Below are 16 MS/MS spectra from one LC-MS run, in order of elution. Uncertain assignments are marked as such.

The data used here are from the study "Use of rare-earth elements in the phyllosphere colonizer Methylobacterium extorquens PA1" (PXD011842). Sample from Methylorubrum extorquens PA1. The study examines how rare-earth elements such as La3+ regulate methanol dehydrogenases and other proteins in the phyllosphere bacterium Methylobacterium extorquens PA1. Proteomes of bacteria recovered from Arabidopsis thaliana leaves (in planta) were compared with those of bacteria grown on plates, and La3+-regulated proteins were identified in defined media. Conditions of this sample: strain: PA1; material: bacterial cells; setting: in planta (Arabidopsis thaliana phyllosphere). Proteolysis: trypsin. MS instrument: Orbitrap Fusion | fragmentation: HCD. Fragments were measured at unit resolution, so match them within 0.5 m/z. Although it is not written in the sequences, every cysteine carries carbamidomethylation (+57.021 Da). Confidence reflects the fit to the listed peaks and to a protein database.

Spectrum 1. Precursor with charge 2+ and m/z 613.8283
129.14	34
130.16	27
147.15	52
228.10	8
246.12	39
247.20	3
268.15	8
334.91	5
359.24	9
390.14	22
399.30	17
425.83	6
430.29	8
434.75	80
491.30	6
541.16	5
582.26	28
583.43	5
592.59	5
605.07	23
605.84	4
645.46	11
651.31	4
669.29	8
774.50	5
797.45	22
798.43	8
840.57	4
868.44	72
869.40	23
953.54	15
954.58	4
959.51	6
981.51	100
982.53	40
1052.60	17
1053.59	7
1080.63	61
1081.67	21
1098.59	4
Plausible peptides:
1. (pyro)-QRGQESQALVK 99%
Chemical formula: C51H87N17O18
Theoretical neutral mass: 1225.6415 Da
Explained intensity: 89%
Observed mass: 1225.642 Da
Interpreted peaks: 147.15 -> y1; 246.12 -> y2; 359.24 -> y3; 430.29 -> y4; 645.46 -> y6; 774.50 -> y7; 959.51 -> y9; 268.15 -> b2; 582.26 -> b5; 669.29 -> b6; 797.45 -> b7; 399.30 -> b7^2; 868.44 -> b8; 434.75 -> b8^2; 981.51 -> b9; 491.30 -> b9^2; 1080.63 -> b10; 129.14 -> y1-H2O; 228.10 -> y2-H2O; 1098.59 -> y10-NH3; 651.31 -> b6-H2O; 953.54 -> a9; 1052.60 -> a10; 605.07 -> precursor-H2O^2; 583.43 -> b5 isotope; 798.43 -> b7 isotope; 869.40 -> b8 isotope; 982.53 -> b9 isotope; 1081.67 -> b10 isotope

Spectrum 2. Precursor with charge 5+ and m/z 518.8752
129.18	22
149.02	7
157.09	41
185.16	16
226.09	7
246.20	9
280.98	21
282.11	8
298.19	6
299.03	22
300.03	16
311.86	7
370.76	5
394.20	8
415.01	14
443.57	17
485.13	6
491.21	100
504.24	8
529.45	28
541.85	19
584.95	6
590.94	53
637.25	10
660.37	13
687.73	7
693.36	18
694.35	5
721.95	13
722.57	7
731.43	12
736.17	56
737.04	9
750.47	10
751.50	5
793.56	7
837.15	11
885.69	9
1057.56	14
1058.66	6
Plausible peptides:
1. ALDKPPAGAPSDPSTKPTKAGVEEAR 99%
Chemical formula: C111H184N32O39
Theoretical neutral mass: 2589.3398 Da
Explained intensity: 66%
Observed mass: 2589.340 Da
Interpreted peaks: 246.20 -> y2; 504.24 -> y4; 660.37 -> y6; 731.43 -> y7; 1057.56 -> y10; 687.73 -> y13^2; 736.17 -> y14^2; 491.21 -> y14^3; 837.15 -> y16^2; 885.69 -> y17^2; 590.94 -> y17^3; 721.95 -> y22^3; 185.16 -> b2; 311.86 -> b6^2; 693.36 -> b7; 750.47 -> b8; 157.09 -> a2 or y1-H2O; 529.45 -> y10^2 or y15^3; 751.50 -> b8 isotope; 1058.66 -> y10 isotope

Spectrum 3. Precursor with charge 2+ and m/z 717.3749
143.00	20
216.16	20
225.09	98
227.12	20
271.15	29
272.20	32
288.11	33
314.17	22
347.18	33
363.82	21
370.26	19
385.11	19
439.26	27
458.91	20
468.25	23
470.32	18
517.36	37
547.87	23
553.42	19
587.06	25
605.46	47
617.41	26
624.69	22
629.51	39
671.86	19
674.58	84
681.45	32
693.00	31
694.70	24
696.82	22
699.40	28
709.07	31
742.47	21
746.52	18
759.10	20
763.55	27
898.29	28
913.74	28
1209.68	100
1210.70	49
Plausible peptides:
1. SHPEAGLLPEDLR 90%
Chemical formula: C62H100N18O21
Theoretical neutral mass: 1432.7310 Da
Explained intensity: 37%
Observed mass: 1432.735 Da
Interpreted peaks: 288.11 -> y2; 629.51 -> y5; 742.47 -> y6; 1209.68 -> y11; 605.46 -> y11^2; 225.09 -> b2; 271.15 -> y2-NH3; 385.11 -> y3-H2O; 547.87 -> y10-H2O^2; 1210.70 -> y11 isotope

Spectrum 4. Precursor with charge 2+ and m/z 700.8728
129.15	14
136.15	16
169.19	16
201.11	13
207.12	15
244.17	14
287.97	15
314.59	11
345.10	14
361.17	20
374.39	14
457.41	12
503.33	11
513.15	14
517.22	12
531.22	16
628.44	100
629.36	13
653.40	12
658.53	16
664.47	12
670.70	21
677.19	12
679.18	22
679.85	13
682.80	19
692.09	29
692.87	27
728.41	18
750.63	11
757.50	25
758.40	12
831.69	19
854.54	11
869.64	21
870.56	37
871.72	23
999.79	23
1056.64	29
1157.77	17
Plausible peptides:
1. SGVTGEIEPGLSVR 99%
Chemical formula: C59H101N17O22
Theoretical neutral mass: 1399.7307 Da
Explained intensity: 55%
Observed mass: 1399.731 Da
Interpreted peaks: 361.17 -> y3; 628.44 -> y6; 757.50 -> y7; 870.56 -> y8; 999.79 -> y9; 1056.64 -> y10; 1157.77 -> y11; 244.17 -> b3; 345.10 -> b4; 457.41 -> y4-NH3; 513.15 -> b6-H2O; 374.39 -> a5; 503.33 -> a6; 531.22 -> b6 or y5; 692.09 -> precursor-H2O^2; 629.36 -> y6 isotope; 758.40 -> y7 isotope; 871.72 -> y8 isotope

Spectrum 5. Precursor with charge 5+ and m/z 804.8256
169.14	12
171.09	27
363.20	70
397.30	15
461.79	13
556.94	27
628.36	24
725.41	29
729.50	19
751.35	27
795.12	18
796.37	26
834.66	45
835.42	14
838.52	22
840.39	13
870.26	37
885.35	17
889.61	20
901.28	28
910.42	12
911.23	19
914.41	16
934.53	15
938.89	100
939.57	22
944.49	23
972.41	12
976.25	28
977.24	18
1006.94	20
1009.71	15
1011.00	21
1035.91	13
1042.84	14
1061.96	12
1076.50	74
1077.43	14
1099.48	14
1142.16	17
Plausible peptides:
1. AVVPVEAKPVTVTGADRTYDPDAPGGRPLHDLPPERQV 90%
Chemical formula: C177H283N51O56
Theoretical neutral mass: 4019.0865 Da
Explained intensity: 43%
Observed mass: 4019.092 Da
Interpreted peaks: 628.36 -> y5; 725.41 -> y6; 363.20 -> y6^2; 838.52 -> y7; 834.66 -> y15^2; 870.26 -> y16^2; 976.25 -> y18^2; 944.49 -> y26^3; 1011.00 -> y28^3; 1076.50 -> y30^3; 171.09 -> b2; 1035.91 -> b20^2; 1099.48 -> b32^3

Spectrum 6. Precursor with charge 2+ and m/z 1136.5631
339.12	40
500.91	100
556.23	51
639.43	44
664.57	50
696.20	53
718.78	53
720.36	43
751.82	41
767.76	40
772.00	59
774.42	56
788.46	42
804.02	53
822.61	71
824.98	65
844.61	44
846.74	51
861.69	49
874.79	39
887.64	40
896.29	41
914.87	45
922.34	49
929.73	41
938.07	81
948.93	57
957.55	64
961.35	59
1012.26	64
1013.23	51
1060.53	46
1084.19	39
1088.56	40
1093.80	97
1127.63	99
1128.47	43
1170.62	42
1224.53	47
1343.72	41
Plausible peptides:
1. KDDKVLVMGEEVAEYQGAYK 50%
2. something unlisted 50%
Observed mass: 2271.112 Da
Interpreted peaks: 957.55 -> y17^2; 929.73 -> b8 or y8; 1343.72 -> y12 or b12; 1127.63 -> precursor-H2O^2

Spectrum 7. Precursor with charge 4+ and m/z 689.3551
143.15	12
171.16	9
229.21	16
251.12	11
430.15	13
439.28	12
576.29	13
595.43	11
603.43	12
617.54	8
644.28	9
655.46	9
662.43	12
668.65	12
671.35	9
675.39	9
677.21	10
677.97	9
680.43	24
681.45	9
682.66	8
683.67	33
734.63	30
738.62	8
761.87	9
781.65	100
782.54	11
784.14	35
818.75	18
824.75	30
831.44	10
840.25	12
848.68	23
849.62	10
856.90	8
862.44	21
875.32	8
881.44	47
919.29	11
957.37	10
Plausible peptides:
1. LGLEPDRFFIVSAHREENVDSPAR 90%
Chemical formula: C121H188N36O38
Theoretical neutral mass: 2753.3885 Da
Explained intensity: 49%
Observed mass: 2753.391 Da
Interpreted peaks: 430.15 -> y4; 644.28 -> y6; 655.46 -> y11^2; 734.63 -> y13^2; 784.14 -> y14^2; 824.75 -> y21^3; 862.44 -> y22^3; 881.44 -> y23^3; 171.16 -> b2; 229.21 -> y2-NH3; 143.15 -> a2; 781.65 -> y20^3 or b7

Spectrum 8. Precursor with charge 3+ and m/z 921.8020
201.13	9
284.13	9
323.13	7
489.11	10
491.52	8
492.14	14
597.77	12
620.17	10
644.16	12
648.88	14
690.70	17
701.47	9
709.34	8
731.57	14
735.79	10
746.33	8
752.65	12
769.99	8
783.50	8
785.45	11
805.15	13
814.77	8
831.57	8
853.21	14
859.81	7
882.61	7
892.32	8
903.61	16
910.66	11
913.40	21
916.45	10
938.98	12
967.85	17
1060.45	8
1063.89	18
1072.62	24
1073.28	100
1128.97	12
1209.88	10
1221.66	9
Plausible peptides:
1. MDMNQPIGATPLDGKPDGLVGRPIDR 90%
Chemical formula: C117H195N35O38S2
Theoretical neutral mass: 2762.3844 Da
Explained intensity: 29%
Observed mass: 2762.384 Da
Interpreted peaks: 597.77 -> y11^2; 690.70 -> y13^2; 853.21 -> y16^2; 903.61 -> y17^2; 938.98 -> y18^2; 1072.62 -> y21^2; 492.14 -> b4; 620.17 -> b5; 785.45 -> b15^2; 882.61 -> b17-H2O^2; 967.85 -> y19^2 or b19-H2O^2

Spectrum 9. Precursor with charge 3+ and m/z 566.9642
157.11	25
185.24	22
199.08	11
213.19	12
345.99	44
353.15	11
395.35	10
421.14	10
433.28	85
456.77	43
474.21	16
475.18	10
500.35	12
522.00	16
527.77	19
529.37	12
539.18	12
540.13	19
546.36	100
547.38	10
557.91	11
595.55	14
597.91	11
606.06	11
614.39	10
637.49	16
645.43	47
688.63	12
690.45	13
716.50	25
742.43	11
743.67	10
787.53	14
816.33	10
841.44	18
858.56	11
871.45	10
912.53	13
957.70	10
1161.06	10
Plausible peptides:
1. AINDNDVVAAAVLSGNR 99%
Chemical formula: C70H119N23O26
Theoretical neutral mass: 1697.8697 Da
Explained intensity: 59%
Observed mass: 1697.871 Da
Interpreted peaks: 433.28 -> y4; 546.36 -> y5; 645.43 -> y6; 716.50 -> y7; 787.53 -> y8; 858.56 -> y9; 957.70 -> y10; 185.24 -> b2; 742.43 -> b7; 841.44 -> b8; 912.53 -> b9; 456.77 -> b9^2; 527.77 -> b11^2; 500.35 -> a5; 157.11 -> a2 or y1-H2O; 547.38 -> y5 isotope

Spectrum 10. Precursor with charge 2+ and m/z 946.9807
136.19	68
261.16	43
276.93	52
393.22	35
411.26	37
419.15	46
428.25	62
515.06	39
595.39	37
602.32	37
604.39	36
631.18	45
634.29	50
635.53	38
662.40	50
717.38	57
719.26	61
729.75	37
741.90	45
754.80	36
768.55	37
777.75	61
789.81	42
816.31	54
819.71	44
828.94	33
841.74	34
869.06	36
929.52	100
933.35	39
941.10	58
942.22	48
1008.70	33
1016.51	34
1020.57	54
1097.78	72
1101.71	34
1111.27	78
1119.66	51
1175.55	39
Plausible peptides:
1. SALM(ox)QGGIVFTDGATPGVR 90%
Chemical formula: C81H133N23O27S
Theoretical neutral mass: 1891.9462 Da
Explained intensity: 13%
Observed mass: 1891.947 Da
Interpreted peaks: 428.25 -> y4; 1020.57 -> y10; 1119.66 -> y11; 419.15 -> b4; 604.39 -> b6

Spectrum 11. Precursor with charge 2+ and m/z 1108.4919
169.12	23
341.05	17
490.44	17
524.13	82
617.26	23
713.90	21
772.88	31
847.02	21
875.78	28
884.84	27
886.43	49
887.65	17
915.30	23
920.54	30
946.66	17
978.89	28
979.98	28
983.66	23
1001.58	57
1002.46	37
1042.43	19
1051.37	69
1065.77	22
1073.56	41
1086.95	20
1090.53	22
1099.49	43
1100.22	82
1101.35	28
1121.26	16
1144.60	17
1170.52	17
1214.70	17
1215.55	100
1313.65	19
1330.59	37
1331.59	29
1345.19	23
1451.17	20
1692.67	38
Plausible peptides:
1. DTVRDIADDVGGYAEDAYDR 90%
Chemical formula: C92H138N26O38
Theoretical neutral mass: 2214.9665 Da
Explained intensity: 47%
Observed mass: 2214.969 Da
Interpreted peaks: 524.13 -> y4; 1215.55 -> y11; 1330.59 -> y12; 1051.37 -> y19^2; 886.43 -> b8; 1001.58 -> b9; 1214.70 -> b12; 1692.67 -> b16; 847.02 -> b16^2; 1042.43 -> y9-NH3; 1313.65 -> y12-NH3; 983.66 -> b9-H2O; 1099.49 -> precursor-H2O^2; 1331.59 -> y12 isotope

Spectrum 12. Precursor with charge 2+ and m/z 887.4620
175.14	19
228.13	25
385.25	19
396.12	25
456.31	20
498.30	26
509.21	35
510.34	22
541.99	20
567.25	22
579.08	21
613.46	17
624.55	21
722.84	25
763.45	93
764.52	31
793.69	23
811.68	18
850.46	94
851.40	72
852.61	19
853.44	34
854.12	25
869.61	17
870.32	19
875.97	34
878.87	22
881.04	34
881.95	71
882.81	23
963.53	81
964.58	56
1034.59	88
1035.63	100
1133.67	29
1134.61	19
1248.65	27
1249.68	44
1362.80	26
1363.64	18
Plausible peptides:
1. GQGGLLDVALSPSFAADR 90%
Chemical formula: C77H124N22O26
Theoretical neutral mass: 1772.9057 Da
Explained intensity: 45%
Observed mass: 1772.909 Da
Interpreted peaks: 175.14 -> y1; 763.45 -> y7; 850.46 -> y8; 963.53 -> y9; 1034.59 -> y10; 1133.67 -> y11; 567.25 -> y11^2; 1248.65 -> y12; 396.12 -> b5-NH3; 385.25 -> a5; 498.30 -> a6; 613.46 -> a7; 764.52 -> y7 isotope; 964.58 -> y9 isotope; 1134.61 -> y11 isotope

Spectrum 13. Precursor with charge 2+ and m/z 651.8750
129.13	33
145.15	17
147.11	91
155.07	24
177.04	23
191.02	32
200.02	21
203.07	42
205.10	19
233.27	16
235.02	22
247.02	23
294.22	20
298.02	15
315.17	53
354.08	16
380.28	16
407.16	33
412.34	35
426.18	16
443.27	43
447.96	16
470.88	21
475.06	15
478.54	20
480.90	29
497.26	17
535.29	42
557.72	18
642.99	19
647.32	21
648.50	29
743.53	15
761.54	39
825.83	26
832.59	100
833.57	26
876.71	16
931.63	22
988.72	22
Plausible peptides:
1. AGADGVALIGALFK 99%
Chemical formula: C60H99N15O17
Theoretical neutral mass: 1301.7343 Da
Explained intensity: 56%
Observed mass: 1301.735 Da
Interpreted peaks: 147.11 -> y1; 294.22 -> y2; 407.16 -> y3; 478.54 -> y4; 535.29 -> y5; 648.50 -> y6; 761.54 -> y7; 832.59 -> y8; 931.63 -> y9; 988.72 -> y10; 129.13 -> b2; 200.02 -> b3; 315.17 -> b4; 354.08 -> b5-H2O; 443.27 -> a6; 642.99 -> precursor-H2O^2; 833.57 -> y8 isotope

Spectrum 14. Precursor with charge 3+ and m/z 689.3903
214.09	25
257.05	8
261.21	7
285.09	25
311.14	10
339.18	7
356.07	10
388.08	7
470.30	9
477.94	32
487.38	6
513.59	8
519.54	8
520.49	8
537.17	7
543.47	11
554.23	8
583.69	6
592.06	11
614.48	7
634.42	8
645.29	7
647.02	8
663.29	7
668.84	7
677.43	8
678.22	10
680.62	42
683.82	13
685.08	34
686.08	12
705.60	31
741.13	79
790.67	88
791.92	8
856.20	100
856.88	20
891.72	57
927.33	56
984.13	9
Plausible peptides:
1. VNAAMVANLLDALRPAASLR 99%
Chemical formula: C89H156N28O26S
Theoretical neutral mass: 2065.1466 Da
Explained intensity: 68%
Observed mass: 2065.149 Da
Interpreted peaks: 614.48 -> y6; 477.94 -> y9^2; 592.06 -> y11^2; 705.60 -> y13^2; 741.13 -> y14^2; 790.67 -> y15^2; 856.20 -> y16^2; 891.72 -> y17^2; 927.33 -> y18^2; 984.13 -> y19^2; 214.09 -> b2; 285.09 -> b3; 356.07 -> b4; 487.38 -> b5; 339.18 -> b4-NH3; 470.30 -> b5-NH3; 257.05 -> a3

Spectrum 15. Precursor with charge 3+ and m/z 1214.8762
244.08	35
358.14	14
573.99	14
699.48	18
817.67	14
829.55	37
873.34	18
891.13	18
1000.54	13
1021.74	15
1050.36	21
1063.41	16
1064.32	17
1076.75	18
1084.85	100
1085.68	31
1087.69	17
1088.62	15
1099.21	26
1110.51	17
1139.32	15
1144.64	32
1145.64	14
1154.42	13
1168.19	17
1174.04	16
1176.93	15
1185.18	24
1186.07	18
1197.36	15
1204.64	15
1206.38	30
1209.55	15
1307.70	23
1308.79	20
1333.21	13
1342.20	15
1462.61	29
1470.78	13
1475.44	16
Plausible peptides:
1. TGGGCTWGWFSYDPKLDLMYYGSGNPSTWNPK 90%
Chemical formula: C167H228N40O49S2
Theoretical neutral mass: 3641.6020 Da
Explained intensity: 43%
Observed mass: 3641.607 Da
Interpreted peaks: 244.08 -> y2; 829.55 -> y7; 1000.54 -> y9; 1087.69 -> y10; 1144.64 -> y11; 1307.70 -> y12; 1470.78 -> y13; 1084.85 -> y19^2; 1462.61 -> y25^2; 1110.51 -> b10; 1021.74 -> b18^2; 1145.64 -> y11 isotope; 1308.79 -> y12 isotope

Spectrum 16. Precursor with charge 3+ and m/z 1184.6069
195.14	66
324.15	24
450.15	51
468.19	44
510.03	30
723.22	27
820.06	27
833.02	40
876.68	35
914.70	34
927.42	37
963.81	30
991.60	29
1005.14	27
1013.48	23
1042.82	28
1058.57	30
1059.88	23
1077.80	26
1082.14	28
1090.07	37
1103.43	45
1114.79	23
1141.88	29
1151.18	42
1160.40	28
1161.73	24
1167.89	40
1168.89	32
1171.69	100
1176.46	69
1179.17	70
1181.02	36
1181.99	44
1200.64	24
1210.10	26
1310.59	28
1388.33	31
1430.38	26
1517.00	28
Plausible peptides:
1. GHEGSPLVVGNIMYVHTPFPNIVYALDLDQGAK 90%
Chemical formula: C162H247N41O47S
Theoretical neutral mass: 3550.7919 Da
Explained intensity: 27%
Observed mass: 3550.799 Da
Interpreted peaks: 1517.00 -> y14; 1310.59 -> y23^2; 1388.33 -> y25^2; 195.14 -> b2; 324.15 -> b3; 468.19 -> b5; 876.68 -> b9; 1181.02 -> b22^2; 1171.69 -> b22-H2O^2